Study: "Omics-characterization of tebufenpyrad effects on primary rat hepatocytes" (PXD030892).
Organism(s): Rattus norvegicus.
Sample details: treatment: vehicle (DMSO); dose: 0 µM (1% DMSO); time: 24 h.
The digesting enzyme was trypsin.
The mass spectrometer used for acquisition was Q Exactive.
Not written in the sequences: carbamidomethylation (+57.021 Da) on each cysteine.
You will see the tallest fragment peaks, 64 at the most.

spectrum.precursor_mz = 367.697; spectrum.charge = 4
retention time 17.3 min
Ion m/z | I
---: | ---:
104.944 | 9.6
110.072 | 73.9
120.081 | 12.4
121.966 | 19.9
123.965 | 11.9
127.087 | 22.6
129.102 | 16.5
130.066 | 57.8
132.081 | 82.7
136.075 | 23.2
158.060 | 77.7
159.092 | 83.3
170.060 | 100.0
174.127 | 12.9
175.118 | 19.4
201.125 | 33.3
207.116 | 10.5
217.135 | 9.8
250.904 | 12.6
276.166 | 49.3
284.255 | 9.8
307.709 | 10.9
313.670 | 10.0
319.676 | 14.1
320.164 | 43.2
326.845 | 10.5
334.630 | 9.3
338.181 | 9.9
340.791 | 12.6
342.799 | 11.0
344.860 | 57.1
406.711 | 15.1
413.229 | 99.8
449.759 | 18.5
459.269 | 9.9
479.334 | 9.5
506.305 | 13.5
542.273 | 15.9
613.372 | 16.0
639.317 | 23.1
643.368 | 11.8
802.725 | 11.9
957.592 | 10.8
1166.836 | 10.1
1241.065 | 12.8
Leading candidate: WKRPFNPEHTR
How sure: 99%
Mods: none
Molecular formula: C67H98N22O16
Calculated mass: 1466.7531 Da
Share of listed intensity explained: 37%
Bond coverage: 5 of 10
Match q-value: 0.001
Measured neutral mass: 1466.759 Da
Explained peaks: 110.072 imm(H); 120.081 imm(F); 159.092 imm(W); 175.118 y1; 207.116 y3^2; 276.166 y2; 320.164 y5^2; 406.711 b6-NH3^2; 413.229 y3; 542.273 y4; 639.317 y5